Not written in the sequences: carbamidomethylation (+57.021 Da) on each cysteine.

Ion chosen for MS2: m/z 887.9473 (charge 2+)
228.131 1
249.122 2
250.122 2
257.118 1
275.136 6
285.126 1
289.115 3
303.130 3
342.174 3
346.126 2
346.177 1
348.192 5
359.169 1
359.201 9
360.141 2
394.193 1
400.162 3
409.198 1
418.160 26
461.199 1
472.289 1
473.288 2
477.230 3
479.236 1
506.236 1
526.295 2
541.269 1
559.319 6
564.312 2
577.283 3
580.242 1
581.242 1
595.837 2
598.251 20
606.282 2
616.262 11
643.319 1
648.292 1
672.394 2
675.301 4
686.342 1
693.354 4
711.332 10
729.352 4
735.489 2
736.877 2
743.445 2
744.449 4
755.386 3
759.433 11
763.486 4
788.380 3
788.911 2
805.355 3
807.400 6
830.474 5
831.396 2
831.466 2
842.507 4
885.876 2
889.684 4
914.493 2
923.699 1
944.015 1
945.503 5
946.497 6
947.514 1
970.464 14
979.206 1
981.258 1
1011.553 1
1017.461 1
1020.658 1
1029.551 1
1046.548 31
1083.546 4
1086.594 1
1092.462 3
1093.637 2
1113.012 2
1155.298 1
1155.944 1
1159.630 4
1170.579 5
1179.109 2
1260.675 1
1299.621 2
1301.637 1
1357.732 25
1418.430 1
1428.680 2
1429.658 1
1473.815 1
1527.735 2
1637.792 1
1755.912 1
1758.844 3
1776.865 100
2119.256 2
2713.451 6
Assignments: a2 275.136 | b2-H2O 285.126 | b2 303.130 | y3-NH3 342.174 | y3 359.201 | b3 418.160 | internal FDPT 461.199 | y4 472.289 | y5 559.319 | b5-H2O 598.251 | b5 616.262 | y6 672.394 | b6-H2O 711.332 | b6 729.352 | y14++ 736.877 | y7 759.433 | y8 830.474 | y9 945.503 | y10 1046.548 | y11 1159.630 | y12 1260.675 | y13 1357.732
Rank 1: [Delta:H(2)C(2)]-EFDPTITDASLSLPSR
Confidence: probable
Mods: an acetaldehyde adduct on the N-terminus; Precursor mass error: +0.9 ppm; Intensity explained: 40%; Cleavages seen: 12 of 15; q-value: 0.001; Order not shown by the fragments: E1-F2, P14-R16

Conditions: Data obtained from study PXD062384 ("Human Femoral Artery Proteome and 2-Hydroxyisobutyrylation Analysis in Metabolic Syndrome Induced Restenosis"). The analysed material came from Homo sapiens. For digestion, trypsin was used. Which instrument? timsTOF Pro. Note that fragments of known charge are reported as if singly charged.